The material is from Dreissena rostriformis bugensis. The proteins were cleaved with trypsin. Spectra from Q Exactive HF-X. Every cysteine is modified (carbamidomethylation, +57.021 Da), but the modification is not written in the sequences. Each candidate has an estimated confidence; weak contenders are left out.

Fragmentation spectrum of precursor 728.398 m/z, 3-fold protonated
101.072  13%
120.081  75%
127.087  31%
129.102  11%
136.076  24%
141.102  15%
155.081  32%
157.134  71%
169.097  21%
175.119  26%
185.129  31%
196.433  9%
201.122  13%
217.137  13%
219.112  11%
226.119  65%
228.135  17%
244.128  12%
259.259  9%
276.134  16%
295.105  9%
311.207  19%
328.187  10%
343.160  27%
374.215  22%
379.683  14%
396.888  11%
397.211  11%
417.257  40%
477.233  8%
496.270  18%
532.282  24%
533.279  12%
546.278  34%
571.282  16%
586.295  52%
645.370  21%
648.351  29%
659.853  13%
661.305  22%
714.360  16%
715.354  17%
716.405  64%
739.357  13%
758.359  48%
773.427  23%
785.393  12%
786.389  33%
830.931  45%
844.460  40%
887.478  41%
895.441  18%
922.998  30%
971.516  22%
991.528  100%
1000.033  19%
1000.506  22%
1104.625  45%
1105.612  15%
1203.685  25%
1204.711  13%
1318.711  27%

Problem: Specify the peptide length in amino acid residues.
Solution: 20 residues long.

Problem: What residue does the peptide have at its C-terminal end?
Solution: Arginine [R].

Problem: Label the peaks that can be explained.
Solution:
y1 175.119
y3 417.257
y4 532.282
y5 645.370
y6 716.405
y7 844.460
y8 991.528
y8(2+) 496.270
y9 1104.625
y10 1203.685
y11 1318.711
y11(2+) 659.853
y13(2+) 773.427
y14(2+) 830.931
y15(2+) 887.478
y16(2+) 922.998
y17(2+) 971.516
y18(2+) 1000.033
b2 185.129
a2 157.134
int(GP-CO) 127.087
int(PA-CO) 141.102
int(GP) 155.081
int(PA) 169.097
int(GPA) 226.119
int(NL) 228.135
int(DK) 244.128
int(FQ) 276.134
int(LDV) 328.187
int(LDN) 343.160
int(PALD) 397.211
imm(Q) 101.072
imm(F) 120.081

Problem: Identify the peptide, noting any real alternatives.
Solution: ALGPALDNLDVIFQALDKNR
Probability: 99%

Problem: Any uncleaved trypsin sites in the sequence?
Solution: Yes; the enzyme missed 1, after K18.